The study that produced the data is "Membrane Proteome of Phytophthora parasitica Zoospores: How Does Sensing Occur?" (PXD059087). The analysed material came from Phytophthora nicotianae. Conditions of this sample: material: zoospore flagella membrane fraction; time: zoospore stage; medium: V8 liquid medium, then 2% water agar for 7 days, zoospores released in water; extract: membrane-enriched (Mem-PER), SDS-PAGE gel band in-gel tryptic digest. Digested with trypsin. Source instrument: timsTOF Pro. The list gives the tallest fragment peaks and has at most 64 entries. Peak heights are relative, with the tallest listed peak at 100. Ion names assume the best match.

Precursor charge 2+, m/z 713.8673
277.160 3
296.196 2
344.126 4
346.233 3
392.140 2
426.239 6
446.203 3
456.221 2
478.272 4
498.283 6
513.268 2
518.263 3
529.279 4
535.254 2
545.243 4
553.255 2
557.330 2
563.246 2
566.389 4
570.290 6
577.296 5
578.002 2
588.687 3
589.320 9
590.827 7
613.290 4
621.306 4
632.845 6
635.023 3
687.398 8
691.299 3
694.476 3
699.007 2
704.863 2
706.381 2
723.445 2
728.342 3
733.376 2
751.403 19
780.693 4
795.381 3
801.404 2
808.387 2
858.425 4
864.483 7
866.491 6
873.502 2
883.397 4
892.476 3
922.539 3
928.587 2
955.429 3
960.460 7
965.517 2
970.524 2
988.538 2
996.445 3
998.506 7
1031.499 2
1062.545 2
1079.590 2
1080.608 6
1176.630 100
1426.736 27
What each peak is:
| m/z | ion |
|---|---|
| 751.403 | y7+ |
| 864.483 | y8+ +I |
| 1176.630 | y11+ +PSQ |
| 563.246 | b5+ |
| 1062.545 | y10-NH3+ |
| 535.254 | a5+ |
| 704.863 | precursor-H2O++ |
| 570.290 | internal PSQIGS |
Best hit: YSPSQIGSM(ox)VLTK (prob. 65%); something unlisted (prob. 35%)
Measured neutral mass: 1425.720 Da